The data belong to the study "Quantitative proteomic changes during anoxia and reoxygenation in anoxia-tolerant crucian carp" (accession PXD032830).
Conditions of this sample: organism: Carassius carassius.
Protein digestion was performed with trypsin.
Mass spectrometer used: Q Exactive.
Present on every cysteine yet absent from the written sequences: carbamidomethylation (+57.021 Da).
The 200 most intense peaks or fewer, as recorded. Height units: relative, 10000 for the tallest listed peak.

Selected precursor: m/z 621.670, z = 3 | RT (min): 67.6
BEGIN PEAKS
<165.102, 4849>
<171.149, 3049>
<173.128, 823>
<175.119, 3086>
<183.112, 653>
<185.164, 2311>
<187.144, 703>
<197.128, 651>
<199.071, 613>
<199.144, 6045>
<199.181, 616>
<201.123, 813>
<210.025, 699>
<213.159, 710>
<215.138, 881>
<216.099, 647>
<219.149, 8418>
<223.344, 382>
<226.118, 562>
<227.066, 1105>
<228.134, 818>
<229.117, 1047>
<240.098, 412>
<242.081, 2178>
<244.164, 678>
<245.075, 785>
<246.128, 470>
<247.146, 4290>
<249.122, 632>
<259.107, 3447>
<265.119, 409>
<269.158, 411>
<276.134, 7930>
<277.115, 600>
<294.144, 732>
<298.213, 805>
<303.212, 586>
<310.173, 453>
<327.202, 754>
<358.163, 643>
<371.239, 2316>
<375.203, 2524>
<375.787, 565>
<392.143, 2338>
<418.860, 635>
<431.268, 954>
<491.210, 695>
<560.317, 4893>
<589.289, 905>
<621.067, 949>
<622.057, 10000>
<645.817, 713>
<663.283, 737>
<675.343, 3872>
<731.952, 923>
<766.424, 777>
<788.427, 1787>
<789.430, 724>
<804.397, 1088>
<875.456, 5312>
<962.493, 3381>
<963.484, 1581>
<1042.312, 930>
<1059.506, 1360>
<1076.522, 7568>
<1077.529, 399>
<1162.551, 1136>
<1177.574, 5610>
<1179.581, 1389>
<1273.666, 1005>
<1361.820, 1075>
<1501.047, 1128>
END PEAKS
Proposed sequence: FQVVVLTNSSLDEQKR
How sure: confident, 99%
Also possible: none in contention
Mods: none; Formula: C81H135N23O27; Theoretical neutral mass: 1861.9898 Da; Matched intensity: 57%; Backbone bonds with an ion: 12 of 15; Observed mass: 1861.988 Da; Order not shown by the fragments: F1-Q2, V4-L6
Fragment matches:
y1	175.119
y2	303.212
y3	431.268
y4	560.317
y5	675.343
y6	788.427
y7	875.456
y8	962.493
y9	1076.522
y10	1177.574
y10^2	589.289
b2	276.134
b3	375.203
y9-NH3	1059.506
b2-NH3	259.107
internal-VV-CO	171.149
internal-SL-CO	173.128
internal-SL-H2O	183.112
internal-VL-CO	185.164
internal-LT-CO	187.144
internal-LT-H2O	197.128
internal-VV	199.144
internal-SL	201.123
internal-VL	213.159
internal-LT	215.138
internal-TN	216.099
internal-DE-H2O	227.066
internal-QV	228.134
internal-LD	229.117
internal-DE	245.075
internal-VVV	298.213
internal-QVV	327.202
internal-LDE	358.163
y6 iso1	789.430
y9 iso1	1077.529